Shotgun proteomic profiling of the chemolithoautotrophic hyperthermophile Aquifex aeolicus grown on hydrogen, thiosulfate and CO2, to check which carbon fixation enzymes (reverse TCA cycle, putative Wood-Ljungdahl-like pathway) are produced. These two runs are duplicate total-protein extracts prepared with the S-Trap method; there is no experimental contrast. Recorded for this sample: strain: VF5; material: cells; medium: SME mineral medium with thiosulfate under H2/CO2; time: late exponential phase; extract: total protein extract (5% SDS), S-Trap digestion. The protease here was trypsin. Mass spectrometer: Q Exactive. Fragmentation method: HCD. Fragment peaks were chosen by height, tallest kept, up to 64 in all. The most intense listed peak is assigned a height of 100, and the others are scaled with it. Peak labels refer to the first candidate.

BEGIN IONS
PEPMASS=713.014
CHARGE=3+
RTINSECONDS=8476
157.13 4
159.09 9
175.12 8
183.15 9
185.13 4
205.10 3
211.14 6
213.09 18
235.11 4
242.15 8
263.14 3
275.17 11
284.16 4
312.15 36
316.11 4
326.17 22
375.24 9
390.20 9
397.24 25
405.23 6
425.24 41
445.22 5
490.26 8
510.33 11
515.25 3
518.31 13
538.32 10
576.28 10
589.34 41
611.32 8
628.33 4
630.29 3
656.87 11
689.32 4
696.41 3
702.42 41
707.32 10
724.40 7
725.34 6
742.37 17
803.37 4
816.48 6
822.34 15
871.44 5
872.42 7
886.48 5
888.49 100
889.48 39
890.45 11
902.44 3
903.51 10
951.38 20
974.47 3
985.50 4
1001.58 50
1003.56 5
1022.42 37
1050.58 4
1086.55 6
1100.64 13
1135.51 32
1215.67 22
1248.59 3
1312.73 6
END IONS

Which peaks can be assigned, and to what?
y3 +GAK = 275.17, y4 +D = 390.20, y5 +W = 576.28, y6 +M = 707.32, y7 +D = 822.34, y8 +E = 951.38, y9 +A = 1022.42, y10 +I = 1135.51, y11 +I = 1248.59, b2 +LQ = 242.15, b5 +ESG = 515.25, b6 +L = 628.33, b7 +N = 742.37, y12-H2O²⁺ = 689.32, b7-NH3 = 725.34, b8-H2O = 871.44, b8-NH3 = 872.42, b9-NH3 = 985.50, AED internal = 316.11, imm. W = 159.09

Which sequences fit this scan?
#1 LQESGLNFIIAEDMWDGAK (very high)